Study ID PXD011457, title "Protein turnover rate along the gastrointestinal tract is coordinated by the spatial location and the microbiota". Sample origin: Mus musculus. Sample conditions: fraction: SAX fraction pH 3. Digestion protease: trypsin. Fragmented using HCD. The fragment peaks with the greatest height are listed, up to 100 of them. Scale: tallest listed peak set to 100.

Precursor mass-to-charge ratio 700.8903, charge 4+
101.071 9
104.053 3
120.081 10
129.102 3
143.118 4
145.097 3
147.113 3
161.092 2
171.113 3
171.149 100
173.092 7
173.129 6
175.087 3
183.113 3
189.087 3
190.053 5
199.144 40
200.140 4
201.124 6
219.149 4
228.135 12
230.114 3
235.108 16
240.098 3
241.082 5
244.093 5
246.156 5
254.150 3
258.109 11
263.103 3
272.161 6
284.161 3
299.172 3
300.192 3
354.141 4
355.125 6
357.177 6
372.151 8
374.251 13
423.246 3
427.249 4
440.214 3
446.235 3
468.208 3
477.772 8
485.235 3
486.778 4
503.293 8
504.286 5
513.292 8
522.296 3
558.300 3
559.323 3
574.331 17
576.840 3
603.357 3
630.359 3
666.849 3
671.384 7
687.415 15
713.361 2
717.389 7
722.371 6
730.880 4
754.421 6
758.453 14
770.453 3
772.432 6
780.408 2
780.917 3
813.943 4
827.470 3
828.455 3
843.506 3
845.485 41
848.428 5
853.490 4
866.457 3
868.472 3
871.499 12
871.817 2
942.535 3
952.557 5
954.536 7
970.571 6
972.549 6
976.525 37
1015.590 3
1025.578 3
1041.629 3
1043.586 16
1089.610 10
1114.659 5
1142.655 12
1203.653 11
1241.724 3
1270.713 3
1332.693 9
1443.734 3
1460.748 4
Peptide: VVTSGGRVLTVTAVQENLMSALAEARK (99%)
PTMs: none; Formula: C119H210N36O39S; Calculated monoisotopic mass: 2799.5277 Da; Precursor error: +1.6 ppm; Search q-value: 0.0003; Protein match: Trifunctional purine biosynthetic protein adenosine-3 (Gart, Q64737); Residues: 379-405; Precursor neutral mass: 2799.532 Da
Peak identities: 171.149 a2, 845.485 y8, 199.144 b2, 976.525 y9, 574.331 y5, 687.415 y6, 758.453 y7, 374.251 y3, 228.135 int(VQ), 1203.653 y11, 258.109 int(QE), 1089.610 y10, 101.071 immonium Q, 1332.693 y12, 372.151 int(QEN), 503.293 y4, 173.092 int(TA), 173.129 int(VT-CO), 201.124 int(VT), 357.177 int(VQE), 970.571 b10, 722.371 y13-NH3^2+, 272.161 int(VTA), 952.557 b10-H2O, 244.093 int(EN), 354.141 int(QEN-H2O), 1460.748 y13, 143.118 int(AV-CO), 200.140 int(VQ-CO), 730.880 y13^2+, 300.192 b3, 1241.724 b13, 183.113 int(VT-H2O), 828.455 y8-NH3, 189.087 int(TS), 866.457 y16^2+, 171.113 int(AV), 145.097 int(TA-CO), 147.113 y1, 1443.734 y13-NH3, 104.053 immonium M, 240.098 int(QE-H2O), 576.840 b12-H2O^2+, 129.102 y1-H2O, 254.150 int(VTA-H2O), 485.235 int(QENL), 827.470 y8-H2O, 666.849 y12^2+, 299.172 int(AVQ), 423.246 y8^2+, 230.114 int(QE-CO), 161.092 int(TS-CO), 780.408 y14^2+